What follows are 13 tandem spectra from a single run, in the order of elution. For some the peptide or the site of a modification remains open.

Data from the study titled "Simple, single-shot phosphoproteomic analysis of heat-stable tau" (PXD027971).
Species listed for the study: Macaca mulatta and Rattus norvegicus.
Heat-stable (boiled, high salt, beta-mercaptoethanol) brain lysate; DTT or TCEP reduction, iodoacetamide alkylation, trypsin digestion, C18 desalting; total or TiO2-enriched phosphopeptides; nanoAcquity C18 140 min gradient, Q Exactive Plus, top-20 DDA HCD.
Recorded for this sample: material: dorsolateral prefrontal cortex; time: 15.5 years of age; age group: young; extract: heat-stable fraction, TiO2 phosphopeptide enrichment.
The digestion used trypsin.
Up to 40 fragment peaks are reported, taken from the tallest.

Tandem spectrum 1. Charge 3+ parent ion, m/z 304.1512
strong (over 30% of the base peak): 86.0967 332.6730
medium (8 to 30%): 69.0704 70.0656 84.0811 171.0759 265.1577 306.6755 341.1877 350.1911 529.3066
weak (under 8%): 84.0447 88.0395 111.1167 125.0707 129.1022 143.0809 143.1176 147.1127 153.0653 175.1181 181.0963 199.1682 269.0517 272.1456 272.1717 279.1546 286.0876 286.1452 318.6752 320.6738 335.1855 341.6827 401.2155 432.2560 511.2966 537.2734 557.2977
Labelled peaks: 175.1181 y_1 +R | 432.2560 y_3 +KE | 529.3066 y_4 +P | 265.1577 y_4++ | 269.0517 b_2 +T[Phospho]S | 511.2966 y_4-H2O | 171.0759 b_2-H3PO4 | 70.0656 Imm-P | 84.0447 Imm-E-H2O | 84.0811 Imm-K-NH3 | 86.0967 Imm-L/I
Leading candidate: T[Phospho]SLPKER [possible, 50%]; alternatively TS[Phospho]LPKER [possible, 40%]

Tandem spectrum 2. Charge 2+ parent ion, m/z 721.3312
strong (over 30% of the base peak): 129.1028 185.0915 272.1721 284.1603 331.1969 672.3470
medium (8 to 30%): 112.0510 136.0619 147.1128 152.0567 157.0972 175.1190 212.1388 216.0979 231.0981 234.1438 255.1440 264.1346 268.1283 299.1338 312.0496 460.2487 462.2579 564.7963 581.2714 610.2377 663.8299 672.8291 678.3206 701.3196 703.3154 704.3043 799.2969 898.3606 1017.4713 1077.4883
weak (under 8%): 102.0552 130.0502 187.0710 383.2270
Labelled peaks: 147.1128 y_1 +K | 234.1438 y_2 +S | 331.1969 y_3 +P | 216.0979 b_2 +TN | 703.3154 b_6 | 129.1028 y_1-H2O | 564.7963 y_10-H3PO4++ | 299.1338 b_3-H2O | 672.3470 prec-H3PO4++ | 102.0552 Imm-E
Leading candidate: TNTEEKNT[Phospho]LPSK [possible, 50%]; alternatively TNT[Phospho]EEKNTLPSK [possible, 40%]

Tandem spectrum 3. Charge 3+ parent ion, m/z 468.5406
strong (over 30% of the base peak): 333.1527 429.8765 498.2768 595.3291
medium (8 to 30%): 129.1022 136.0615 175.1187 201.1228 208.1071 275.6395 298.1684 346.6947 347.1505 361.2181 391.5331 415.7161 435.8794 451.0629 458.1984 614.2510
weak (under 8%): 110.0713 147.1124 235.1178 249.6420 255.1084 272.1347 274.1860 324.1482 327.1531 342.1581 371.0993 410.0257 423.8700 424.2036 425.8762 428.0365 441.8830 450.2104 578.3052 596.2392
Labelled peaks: 175.1187 y_1 +R | 274.1860 y_2 +V | 361.2181 y_3 +S | 498.2768 y_4 +H | 249.6420 y_4++ | 595.3291 y_5 +P | 298.1684 y_5++ | 346.6947 y_6++ +P | 272.1347 b_2 +DR | 458.1984 b_4 +GE | 578.3052 y_5-NH3 | 255.1084 b_2-NH3 | 614.2510 b_6-H3PO4 | 435.8794 prec-H3PO4+++ | 235.1178 internal PH | 110.0713 Imm-H
Leading candidate: DRGESS[Phospho]PPHSVR [possible, 60%]; alternatively DRGES[Phospho]SPPHSVR [unlikely, 35%]

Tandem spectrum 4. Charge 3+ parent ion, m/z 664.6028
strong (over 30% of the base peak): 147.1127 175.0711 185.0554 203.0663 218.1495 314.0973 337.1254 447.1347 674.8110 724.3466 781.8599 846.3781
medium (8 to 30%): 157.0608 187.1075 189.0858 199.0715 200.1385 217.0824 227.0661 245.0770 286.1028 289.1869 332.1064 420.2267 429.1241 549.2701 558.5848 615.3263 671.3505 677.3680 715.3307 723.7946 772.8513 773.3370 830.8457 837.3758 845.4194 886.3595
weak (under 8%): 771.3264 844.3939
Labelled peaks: 147.1127 y_1 +K | 218.1495 y_2 +A | 289.1869 y_3 +A | 420.2267 y_4 +M | 549.2701 y_5 +E | 677.3680 y_6 +K | 723.7946 y_12++ | 773.3370 y_13++ +V | 830.8457 y_14++ +D | 203.0663 b_2 +DS | 332.1064 b_3 +E | 447.1347 b_4 +D | 200.1385 y_2-H2O | 674.8110 y_12-H3PO4++ | 724.3466 y_13-H3PO4++ | 781.8599 y_14-H3PO4++ | 846.3781 y_15-H3PO4++ | 886.3595 y_15-H2O++ | 185.0554 b_2-H2O | 314.0973 b_3-H2O | 429.1241 b_4-H2O | 175.0711 a_2 | 187.1075 internal VS | 189.0858 internal SE-CO | 199.0715 internal SE-H2O | 217.0824 internal SE | 227.0661 internal ED-H2O | 245.0770 internal ED
Leading candidate: DSEDVSERDS[Phospho]DKEMAAK [likely, 65%]; alternatively DSEDVS[Phospho]ERDSDKEMAAK [unlikely, 30%]

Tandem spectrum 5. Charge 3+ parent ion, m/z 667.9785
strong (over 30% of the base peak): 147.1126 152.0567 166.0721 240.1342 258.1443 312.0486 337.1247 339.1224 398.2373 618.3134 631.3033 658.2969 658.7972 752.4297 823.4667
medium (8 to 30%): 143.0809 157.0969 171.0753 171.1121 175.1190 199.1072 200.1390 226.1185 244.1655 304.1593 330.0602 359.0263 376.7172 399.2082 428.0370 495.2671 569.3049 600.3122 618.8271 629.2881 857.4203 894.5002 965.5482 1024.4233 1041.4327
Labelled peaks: 147.1126 y_1 +K | 244.1655 y_2 +P | 398.2373 y_4 +PG | 752.4297 y_7 +PEK | 376.7172 y_7++ | 823.4667 y_8 +A | 894.5002 y_9 +A | 965.5482 y_10 +A | 240.1342 internal PAA
Leading candidate: QSSGPSSS[Phospho]PAAAAAPEKPGPK [possible, 40%]; alternatively QS[Phospho]SGPSSSPAAAAAPEKPGPK [unlikely, 15%]; alternatively QSS[Phospho]GPSSSPAAAAAPEKPGPK [unlikely, 15%]; alternatively QSSGPS[Phospho]SSPAAAAAPEKPGPK [unlikely, 15%]

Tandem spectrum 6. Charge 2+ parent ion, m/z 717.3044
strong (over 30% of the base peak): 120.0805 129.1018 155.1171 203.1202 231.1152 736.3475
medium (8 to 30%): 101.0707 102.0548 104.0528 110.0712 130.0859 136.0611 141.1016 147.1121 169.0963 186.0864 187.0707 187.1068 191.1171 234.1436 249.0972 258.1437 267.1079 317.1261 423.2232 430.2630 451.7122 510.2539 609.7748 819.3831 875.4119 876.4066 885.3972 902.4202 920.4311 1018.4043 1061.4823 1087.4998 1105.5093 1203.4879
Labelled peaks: 147.1121 y_1 +K | 423.2232 y_3 +FE | 510.2539 y_4 +S | 736.3475 y_6 +PE | 1018.4043 y_8 +TT[Phospho] | 1203.4879 y_10 +GQ | 231.1152 b_2 +VM | 129.1018 y_1-H2O | 130.0859 y_1-NH3 | 258.1437 y_2-H2O | 819.3831 y_7-H3PO4 | 920.4311 y_8-H3PO4 | 1105.5093 y_10-H3PO4 | 203.1202 a_2 | 186.0864 internal GQ | 317.1261 internal MGQ | 101.0707 Imm-Q | 102.0548 Imm-E | 104.0528 Imm-M | 120.0805 Imm-F
Leading candidate: VMGQTT[Phospho]PESFEK [probable, 95%]; alternatively VMGQT[Phospho]TPESFEK [unlikely, 5%]
Error: -0.2 ppm; Matched intensity: 60%

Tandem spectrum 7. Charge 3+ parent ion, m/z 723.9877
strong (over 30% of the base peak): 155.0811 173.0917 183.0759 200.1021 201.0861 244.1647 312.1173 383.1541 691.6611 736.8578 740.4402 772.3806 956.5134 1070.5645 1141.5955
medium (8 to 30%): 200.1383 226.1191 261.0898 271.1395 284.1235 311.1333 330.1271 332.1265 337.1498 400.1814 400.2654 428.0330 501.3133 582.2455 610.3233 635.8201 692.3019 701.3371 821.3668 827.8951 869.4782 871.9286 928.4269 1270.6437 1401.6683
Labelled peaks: 244.1647 y_2 +PK | 400.2654 y_3 +R | 501.3133 y_4 +T | 821.3668 y_15++ | 201.0861 b_2 +EA | 330.1271 b_3 +E | 740.4402 y_7-H3PO4 | 869.4782 y_8-H3PO4 | 956.5134 y_9-H3PO4 | 1070.5645 y_10-H3PO4 | 1141.5955 y_11-H3PO4 | 1270.6437 y_12-H3PO4 | 635.8201 y_12-H3PO4++ | 1401.6683 y_13-H3PO4 | 701.3371 y_13-H3PO4++ | 736.8578 y_14-H3PO4++ | 772.3806 y_15-H3PO4++ | 871.9286 y_17-H3PO4++ | 183.0759 b_2-H2O | 312.1173 b_3-H2O | 383.1541 b_4-H2O | 582.2455 b_6-H2O | 173.0917 a_2 | 200.1021 internal AQ | 261.0898 internal ME | 271.1395 internal AQA | 332.1265 internal AME | 400.1814 internal AEAQ
Leading candidate: EAEAQAAMEANSEGS[Phospho]LTRPK [probable, 95%]
Error: +0.2 ppm; Matched intensity: 76%

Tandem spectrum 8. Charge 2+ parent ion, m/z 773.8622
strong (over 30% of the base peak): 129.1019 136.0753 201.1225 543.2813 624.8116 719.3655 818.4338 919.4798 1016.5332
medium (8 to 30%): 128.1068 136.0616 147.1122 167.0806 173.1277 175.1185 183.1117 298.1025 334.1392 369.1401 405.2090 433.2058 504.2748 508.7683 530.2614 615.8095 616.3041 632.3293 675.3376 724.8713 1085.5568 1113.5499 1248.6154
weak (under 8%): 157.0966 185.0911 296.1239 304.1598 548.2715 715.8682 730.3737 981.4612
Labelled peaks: 175.1185 y_1 +R | 304.1598 y_2 +E | 405.2090 y_3 +T | 504.2748 y_4 +V | 632.3293 y_5 +Q | 719.3655 y_6 +S | 818.4338 y_7 +V | 919.4798 y_8 +T | 1016.5332 y_9 +P | 508.7683 y_9++ | 201.1225 b_2 +VT | 1085.5568 y_10-H3PO4 | 543.2813 y_10-H3PO4++ | 1248.6154 y_11-H3PO4 | 624.8116 y_11-H3PO4++ | 675.3376 y_12-H3PO4++ | 183.1117 b_2-H2O | 433.2058 b_4-H3PO4 | 530.2614 b_5-H3PO4 | 730.3737 b_7-H3PO4 | 173.1277 a_2 | 724.8713 prec-H3PO4++ | 136.0753 Imm-Y
Leading candidate: VTYS[Phospho]PTVSQVTER [confident, 99%]
Error: +1.4 ppm; Matched intensity: 78%

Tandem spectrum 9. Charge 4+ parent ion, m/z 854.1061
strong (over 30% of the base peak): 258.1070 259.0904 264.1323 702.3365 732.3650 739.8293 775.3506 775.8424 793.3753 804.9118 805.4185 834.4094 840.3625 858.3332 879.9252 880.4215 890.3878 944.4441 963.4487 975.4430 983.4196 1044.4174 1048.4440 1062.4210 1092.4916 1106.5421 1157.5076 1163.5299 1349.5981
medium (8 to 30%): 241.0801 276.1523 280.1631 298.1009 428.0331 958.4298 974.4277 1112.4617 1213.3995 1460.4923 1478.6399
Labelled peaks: 276.1523 y_2 +EK | 834.4094 y_7 | 963.4487 y_8 +E | 1092.4916 y_9 +E | 1163.5299 y_10 +A | 1349.5981 y_12 +GE | 1478.6399 y_13 +E | 739.8293 y_13++ | 775.3506 y_14++ +A | 890.3878 y_16++ +TE | 983.4196 y_18++ +GE | 1112.4617 y_20++ +EE | 1062.4210 b_10 | 974.4277 y_18-H2O++ | 858.3332 b_8-H2O | 1044.4174 b_10-H2O | 241.0801 internal EE-H2O | 258.1070 internal EQ | 259.0904 internal EE
Leading candidate: EGSSEKEEGEQEEGETEAEGEAEETEAKEEK [probable, 90%]
Error: +0.9 ppm; Matched intensity: 47%; Protein match: Neurofilament medium polypeptide (NEFM, F6XT64); Organism: Macaca mulatta

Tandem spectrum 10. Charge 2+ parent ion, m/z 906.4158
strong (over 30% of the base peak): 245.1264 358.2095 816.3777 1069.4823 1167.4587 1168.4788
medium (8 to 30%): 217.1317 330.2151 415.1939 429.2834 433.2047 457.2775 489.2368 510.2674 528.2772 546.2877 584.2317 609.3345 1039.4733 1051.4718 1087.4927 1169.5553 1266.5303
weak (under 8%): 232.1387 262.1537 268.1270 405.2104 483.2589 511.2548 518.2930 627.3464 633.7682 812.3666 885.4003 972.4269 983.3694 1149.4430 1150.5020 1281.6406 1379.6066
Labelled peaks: 232.1387 y_2 +GR | 489.2368 y_4 +QE | 816.3777 y_7 +PTE | 983.3694 y_8 +S[Phospho] | 1167.4587 y_10 +PS | 584.2317 y_10++ | 1266.5303 y_11 +V | 633.7682 y_11++ | 1379.6066 y_12 +I | 812.3666 y_14++ +PF | 433.2047 b_4 | 546.2877 b_5 +I | 885.4003 y_8-H3PO4 | 972.4269 y_9-H3PO4 | 1069.4823 y_10-H3PO4 | 1149.4430 y_10-H2O | 1281.6406 y_12-H3PO4 | 268.1270 b_3-H2O | 415.1939 b_4-H2O | 528.2772 b_5-H2O | 627.3464 b_6-H2O | 405.2104 a_4 | 518.2930 a_5 | 217.1317 internal PF-CO | 245.1264 internal PF | 358.2095 internal PFI | 457.2775 internal PFIV
Leading candidate: STPFIVPSS[Phospho]PTEQEGR [confident, 98%]
Error: +1.8 ppm; Matched intensity: 77%

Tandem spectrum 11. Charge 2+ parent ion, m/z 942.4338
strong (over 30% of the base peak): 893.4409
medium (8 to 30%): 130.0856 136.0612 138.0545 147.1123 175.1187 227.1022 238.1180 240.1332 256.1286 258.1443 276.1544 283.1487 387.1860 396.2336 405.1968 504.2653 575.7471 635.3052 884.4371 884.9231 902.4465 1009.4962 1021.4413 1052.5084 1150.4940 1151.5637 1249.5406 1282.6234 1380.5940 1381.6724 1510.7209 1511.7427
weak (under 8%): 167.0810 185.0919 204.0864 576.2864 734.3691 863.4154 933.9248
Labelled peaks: 147.1123 y_1 +K | 276.1544 y_2 +E | 405.1968 y_3 +E | 504.2653 y_4 +V | 635.3052 y_5 +M | 734.3691 y_6 +V | 863.4154 y_7 +E | 1021.4413 b_9 | 1150.4940 b_10 +E | 575.7471 b_10++ | 1380.5940 b_12 +VM | 130.0856 y_1-NH3 | 258.1443 y_2-H2O | 387.1860 y_3-H2O | 283.1487 b_3-H3PO4 | 396.2336 b_4-H3PO4 | 1052.5084 b_10-H3PO4 | 576.2864 b_11-H3PO4++ | 1282.6234 b_12-H3PO4 | 1510.7209 b_14-H3PO4 | 893.4409 prec-H3PO4++ | 933.9248 prec-NH3++
Leading candidate: RGS[Phospho]IGENQVEVMVEEK [confident, 99%]
Error: +1.8 ppm; Matched intensity: 65%

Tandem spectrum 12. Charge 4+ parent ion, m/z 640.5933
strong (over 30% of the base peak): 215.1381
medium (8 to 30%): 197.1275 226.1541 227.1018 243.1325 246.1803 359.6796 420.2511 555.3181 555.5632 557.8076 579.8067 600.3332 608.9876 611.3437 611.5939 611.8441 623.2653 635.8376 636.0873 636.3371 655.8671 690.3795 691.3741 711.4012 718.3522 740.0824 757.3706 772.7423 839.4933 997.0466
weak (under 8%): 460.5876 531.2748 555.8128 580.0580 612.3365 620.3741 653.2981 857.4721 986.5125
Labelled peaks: no assignments
Leading candidate: no peptide assigned

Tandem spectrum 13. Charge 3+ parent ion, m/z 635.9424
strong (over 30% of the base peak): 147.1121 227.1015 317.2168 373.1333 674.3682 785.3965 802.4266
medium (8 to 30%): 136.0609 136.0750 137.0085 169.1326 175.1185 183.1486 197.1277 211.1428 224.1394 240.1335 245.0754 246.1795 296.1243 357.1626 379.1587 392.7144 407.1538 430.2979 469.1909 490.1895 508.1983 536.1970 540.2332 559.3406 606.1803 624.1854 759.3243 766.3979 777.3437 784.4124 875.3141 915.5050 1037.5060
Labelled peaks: 147.1121 y_1 +K | 246.1795 y_2 +V | 317.2168 y_3 +A | 430.2979 y_4 +I | 559.3406 y_5 +E | 674.3682 y_6 +D | 802.4266 y_7 +Q | 915.5050 y_8 +I | 624.1854 b_5 | 784.4124 y_7-H2O | 785.3965 y_7-NH3 | 392.7144 y_7-H2O++ | 606.1803 b_5-H2O | 227.1015 internal PE | 245.0754 internal DE | 373.1333 internal QDE
Leading candidate: ETS[Phospho]PESS[Phospho]LIQDEIAVK [possible, 40%]; alternatively ETS[Phospho]PES[Phospho]SLIQDEIAVK [unlikely, 30%]; alternatively ET[Phospho]S[Phospho]PESSLIQDEIAVK [unlikely, 15%]; alternatively ET[Phospho]SPESS[Phospho]LIQDEIAVK [unlikely, 5%]